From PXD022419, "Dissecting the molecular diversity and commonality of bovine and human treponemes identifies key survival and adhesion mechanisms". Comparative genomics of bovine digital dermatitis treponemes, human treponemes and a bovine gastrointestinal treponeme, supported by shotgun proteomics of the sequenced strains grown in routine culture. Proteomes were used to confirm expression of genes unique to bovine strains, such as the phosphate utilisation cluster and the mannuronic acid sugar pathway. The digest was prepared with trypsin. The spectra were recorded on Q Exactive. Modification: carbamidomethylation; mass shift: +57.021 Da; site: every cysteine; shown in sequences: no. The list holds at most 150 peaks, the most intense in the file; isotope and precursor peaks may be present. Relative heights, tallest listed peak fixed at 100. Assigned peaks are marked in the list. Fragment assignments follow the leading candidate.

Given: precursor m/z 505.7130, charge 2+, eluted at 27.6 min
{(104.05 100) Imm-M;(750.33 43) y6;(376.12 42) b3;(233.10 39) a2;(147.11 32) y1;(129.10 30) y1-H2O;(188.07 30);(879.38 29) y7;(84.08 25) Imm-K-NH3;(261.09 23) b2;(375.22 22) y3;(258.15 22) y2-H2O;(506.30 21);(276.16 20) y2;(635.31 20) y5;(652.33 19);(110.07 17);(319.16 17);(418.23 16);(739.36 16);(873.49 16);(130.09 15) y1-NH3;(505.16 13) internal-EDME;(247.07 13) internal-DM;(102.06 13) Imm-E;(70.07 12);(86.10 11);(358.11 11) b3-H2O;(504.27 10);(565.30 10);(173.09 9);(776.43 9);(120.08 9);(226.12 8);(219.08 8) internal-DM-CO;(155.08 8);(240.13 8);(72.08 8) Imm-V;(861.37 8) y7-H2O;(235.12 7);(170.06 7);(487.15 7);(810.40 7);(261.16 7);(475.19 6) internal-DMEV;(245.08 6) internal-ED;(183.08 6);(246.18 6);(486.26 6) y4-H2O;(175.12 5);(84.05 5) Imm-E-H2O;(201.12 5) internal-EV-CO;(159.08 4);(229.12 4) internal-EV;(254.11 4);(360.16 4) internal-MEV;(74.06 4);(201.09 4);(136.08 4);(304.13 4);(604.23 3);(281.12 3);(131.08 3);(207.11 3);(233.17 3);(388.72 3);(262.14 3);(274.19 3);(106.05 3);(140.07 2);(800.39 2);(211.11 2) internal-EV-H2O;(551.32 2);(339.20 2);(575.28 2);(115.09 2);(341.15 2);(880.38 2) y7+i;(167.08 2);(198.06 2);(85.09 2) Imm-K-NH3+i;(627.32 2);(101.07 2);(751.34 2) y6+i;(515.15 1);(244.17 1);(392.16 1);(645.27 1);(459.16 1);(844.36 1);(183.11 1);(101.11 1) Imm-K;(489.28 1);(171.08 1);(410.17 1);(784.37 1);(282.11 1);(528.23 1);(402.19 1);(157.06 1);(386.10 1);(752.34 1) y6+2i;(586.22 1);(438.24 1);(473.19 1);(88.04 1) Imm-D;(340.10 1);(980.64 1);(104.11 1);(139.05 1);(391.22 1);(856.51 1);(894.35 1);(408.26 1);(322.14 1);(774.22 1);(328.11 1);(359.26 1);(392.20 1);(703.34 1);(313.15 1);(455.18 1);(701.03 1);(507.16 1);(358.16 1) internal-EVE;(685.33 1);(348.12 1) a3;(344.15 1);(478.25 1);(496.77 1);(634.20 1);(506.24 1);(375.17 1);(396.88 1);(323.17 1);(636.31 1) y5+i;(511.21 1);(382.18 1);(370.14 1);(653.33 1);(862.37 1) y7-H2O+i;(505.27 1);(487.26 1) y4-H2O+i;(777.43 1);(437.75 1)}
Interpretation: MEDMEVEK
ID confidence: confident
PTMs: none
Chemical formula: C40H67N9O17S2
Calculated monoisotopic mass: 1009.4096 Da
Explained intensity: 58%
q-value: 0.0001
From protein: Cytidylate kinase (rpsA, A0A0B7GP67)
Location: 229-236
Neutral mass: 1009.411 Da